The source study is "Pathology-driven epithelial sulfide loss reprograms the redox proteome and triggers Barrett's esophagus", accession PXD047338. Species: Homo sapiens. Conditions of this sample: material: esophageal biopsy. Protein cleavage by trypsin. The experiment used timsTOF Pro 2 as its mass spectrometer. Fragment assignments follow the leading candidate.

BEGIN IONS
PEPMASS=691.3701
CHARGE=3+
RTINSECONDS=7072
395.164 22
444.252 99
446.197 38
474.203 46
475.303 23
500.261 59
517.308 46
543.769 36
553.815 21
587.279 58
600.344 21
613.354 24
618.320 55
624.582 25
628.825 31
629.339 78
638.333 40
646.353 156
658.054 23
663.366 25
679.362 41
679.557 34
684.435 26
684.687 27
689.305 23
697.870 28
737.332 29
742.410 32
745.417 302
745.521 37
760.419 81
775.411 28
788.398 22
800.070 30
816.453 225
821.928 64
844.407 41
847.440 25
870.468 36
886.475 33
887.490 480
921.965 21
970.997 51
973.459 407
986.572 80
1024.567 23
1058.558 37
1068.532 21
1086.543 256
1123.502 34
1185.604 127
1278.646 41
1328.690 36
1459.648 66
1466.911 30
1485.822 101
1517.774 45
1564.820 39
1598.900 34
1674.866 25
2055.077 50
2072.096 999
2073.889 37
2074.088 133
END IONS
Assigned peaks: 444.252 (y_8^2); 474.203 (b_4); 517.308 (y_4); 543.769 (b_9^2); 587.279 (b_5); 628.825 (b_11^2); 646.353 (y_5); 679.362 (y_12^2); 745.417 (y_6); 816.453 (y_7); 844.407 (b_7); 870.468 (y_8-NH3); 887.490 (y_8); 973.459 (b_8); 986.572 (y_9); 1068.532 (b_9-H2O); 1086.543 (b_9); 1185.604 (b_10); 1485.822 (y_13); 1598.900 (y_14); 2072.096 (precursor)
First choice: [Glu->pyro-Glu]-ESQFLKEELVAAVEDVRK (70%)